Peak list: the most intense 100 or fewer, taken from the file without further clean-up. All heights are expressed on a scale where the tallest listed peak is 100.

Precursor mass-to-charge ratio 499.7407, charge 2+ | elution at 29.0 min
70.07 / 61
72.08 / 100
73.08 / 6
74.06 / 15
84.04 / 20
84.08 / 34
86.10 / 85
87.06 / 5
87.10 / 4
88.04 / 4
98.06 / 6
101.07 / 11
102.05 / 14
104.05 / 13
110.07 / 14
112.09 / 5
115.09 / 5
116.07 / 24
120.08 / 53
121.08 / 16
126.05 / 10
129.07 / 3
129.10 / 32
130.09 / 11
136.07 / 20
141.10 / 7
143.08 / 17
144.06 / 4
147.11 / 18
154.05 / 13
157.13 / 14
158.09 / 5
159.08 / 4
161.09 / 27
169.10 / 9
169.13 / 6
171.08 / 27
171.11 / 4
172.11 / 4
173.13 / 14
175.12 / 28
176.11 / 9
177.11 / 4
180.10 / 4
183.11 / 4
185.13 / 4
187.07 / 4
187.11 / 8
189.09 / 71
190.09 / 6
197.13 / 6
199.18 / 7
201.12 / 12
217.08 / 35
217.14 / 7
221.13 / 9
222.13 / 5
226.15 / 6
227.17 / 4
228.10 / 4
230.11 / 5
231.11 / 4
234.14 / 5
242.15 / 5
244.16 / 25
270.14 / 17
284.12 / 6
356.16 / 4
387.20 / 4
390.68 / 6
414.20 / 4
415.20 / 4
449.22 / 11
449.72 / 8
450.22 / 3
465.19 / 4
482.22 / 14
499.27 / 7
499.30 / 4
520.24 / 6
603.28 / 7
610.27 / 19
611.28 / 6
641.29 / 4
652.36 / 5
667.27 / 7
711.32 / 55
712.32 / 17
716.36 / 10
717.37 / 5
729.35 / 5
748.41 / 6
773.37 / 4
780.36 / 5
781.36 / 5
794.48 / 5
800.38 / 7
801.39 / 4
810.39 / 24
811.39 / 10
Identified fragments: 175.12 -> y1, 482.22 -> y3, 610.27 -> y4, 711.32 -> y5, 356.16 -> y5(2+), 810.39 -> y6, 189.09 -> b2, 158.09 -> y1-NH3, 465.19 -> y3-NH3, 171.08 -> b2-H2O, 270.14 -> b3-H2O, 161.09 -> a2, 72.08 -> V immonium, 74.06 -> T immonium, 84.04 -> Q-NH3 immonium, 101.07 -> Q immonium, 112.09 -> R-NH3 immonium, 120.08 -> F immonium, 73.08 -> V immonium+i, 190.09 -> b2+i, 611.28 -> y4+i, 712.32 -> y5+i, 811.39 -> y6+i
Best match: STVTQC(cam)FR (confident, 99%)
Mods: carbamidomethylation on C6 | Calculated mass: 997.4651 Da | Precursor error: +1.7 ppm | Share of listed intensity explained: 41% | Backbone bonds with an ion: 5 of 7 | Protein match: Asparagine--tRNA ligase, cytoplasmic (NARS1, A0A671V220) | Protein positions: 279-286 | Taxon: Sparus aurata | Order not fixed by the main ion series: S1-T2, C6-F7

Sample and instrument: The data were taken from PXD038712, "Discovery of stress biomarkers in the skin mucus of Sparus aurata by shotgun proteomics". The sample analysed here came from Sparus aurata. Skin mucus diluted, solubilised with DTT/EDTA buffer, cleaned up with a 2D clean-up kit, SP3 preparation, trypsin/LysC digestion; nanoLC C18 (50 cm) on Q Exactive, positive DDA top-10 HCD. Experimental condition: material: skin mucus; treatment: repeated net-handling. Peptides were produced with trypsin as the protease. The peptides were measured on Q Exactive.